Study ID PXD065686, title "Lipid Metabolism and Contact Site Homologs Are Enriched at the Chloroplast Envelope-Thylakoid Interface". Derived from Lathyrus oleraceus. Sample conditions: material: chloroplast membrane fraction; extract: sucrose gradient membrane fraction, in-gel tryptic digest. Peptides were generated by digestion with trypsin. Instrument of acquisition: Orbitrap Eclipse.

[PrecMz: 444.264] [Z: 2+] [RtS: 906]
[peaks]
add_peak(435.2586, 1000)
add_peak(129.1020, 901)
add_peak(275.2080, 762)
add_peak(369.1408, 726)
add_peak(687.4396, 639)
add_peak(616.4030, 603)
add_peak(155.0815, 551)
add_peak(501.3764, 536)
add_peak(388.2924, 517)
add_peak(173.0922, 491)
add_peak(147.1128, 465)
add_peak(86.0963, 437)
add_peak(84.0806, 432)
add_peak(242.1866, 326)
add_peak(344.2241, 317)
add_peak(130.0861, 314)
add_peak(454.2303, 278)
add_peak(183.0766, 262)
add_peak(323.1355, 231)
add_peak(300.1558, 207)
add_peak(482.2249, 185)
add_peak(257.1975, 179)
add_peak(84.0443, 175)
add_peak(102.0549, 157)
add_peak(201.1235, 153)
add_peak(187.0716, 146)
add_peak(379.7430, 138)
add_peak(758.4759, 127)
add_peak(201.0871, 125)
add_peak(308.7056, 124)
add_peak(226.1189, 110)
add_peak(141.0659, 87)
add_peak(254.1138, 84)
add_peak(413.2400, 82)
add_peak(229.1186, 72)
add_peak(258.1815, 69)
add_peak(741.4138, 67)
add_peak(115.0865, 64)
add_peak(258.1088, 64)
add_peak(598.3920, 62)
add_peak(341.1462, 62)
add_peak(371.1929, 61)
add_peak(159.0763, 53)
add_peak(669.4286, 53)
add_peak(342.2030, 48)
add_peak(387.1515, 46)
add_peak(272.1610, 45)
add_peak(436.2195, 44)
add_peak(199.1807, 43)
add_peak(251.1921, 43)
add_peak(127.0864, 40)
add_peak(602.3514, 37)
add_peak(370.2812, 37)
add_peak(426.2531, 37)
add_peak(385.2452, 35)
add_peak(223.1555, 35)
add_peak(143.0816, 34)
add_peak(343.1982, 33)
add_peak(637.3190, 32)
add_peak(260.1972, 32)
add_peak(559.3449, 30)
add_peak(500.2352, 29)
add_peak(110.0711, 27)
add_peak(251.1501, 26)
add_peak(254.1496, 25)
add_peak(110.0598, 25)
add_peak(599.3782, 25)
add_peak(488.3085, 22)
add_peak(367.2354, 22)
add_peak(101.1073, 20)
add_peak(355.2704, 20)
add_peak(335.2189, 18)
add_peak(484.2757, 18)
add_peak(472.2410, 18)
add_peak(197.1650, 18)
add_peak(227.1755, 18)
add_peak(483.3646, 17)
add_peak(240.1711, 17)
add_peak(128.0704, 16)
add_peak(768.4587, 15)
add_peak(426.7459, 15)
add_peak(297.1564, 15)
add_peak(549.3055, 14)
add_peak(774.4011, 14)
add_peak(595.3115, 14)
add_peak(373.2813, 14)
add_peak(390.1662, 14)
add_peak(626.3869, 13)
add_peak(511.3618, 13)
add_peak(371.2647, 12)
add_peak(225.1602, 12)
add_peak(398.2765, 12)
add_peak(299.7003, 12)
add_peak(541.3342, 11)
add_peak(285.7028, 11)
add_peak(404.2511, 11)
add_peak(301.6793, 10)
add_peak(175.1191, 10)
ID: EAADIIKK, probability 99%
Modified residues: none
Formula: C39H70N10O13
Theoretical neutral mass: 886.5124 Da
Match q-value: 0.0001
Peak labels: [(84.0443, "E-H2O immonium"), (84.0806, "K-NH3 immonium"), (86.0963, "L/I immonium"), (101.1073, "K immonium"), (102.0549, "a1"), (115.0865, "internal AA-CO"), (129.1020, "y1-H2O"), (130.0861, "y1-NH3"), (143.0816, "internal AA"), (147.1128, "y1"), (159.0763, "internal AD-CO"), (173.0922, "a2"), (183.0766, "b2-H2O"), (187.0716, "internal AD"), (199.1807, "internal II-CO"), (201.0871, "b2"), (201.1235, "internal DI-CO"), (227.1755, "internal II"), (229.1186, "internal DI"), (242.1866, "internal IK"), (251.1921, "y4++"), (254.1138, "b3-H2O"), (257.1975, "y2-H2O"), (258.1088, "internal AAD"), (258.1815, "y2-NH3"), (275.2080, "y2"), (299.7003, "y5-H2O++"), (300.1558, "internal ADI"), (308.7056, "y5++"), (335.2189, "y6-H2O++"), (342.2030, "internal DII"), (344.2241, "y6++"), (355.2704, "internal IIK"), (369.1408, "b4-H2O"), (370.2812, "y3-H2O"), (371.1929, "internal AADI"), (371.2647, "y3-NH3"), (379.7430, "y7++"), (387.1515, "b4"), (388.2924, "y3"), (413.2400, "internal ADII"), (435.2586, "precursor-H2O++"), (472.2410, "a5"), (482.2249, "b5-H2O"), (483.3646, "y4-H2O"), (500.2352, "b5"), (501.3764, "y4"), (595.3115, "b6-H2O"), (598.3920, "y5-H2O"), (599.3782, "y5-NH3"), (616.4030, "y5"), (669.4286, "y6-H2O"), (687.4396, "y6"), (741.4138, "b7"), (758.4759, "y7")]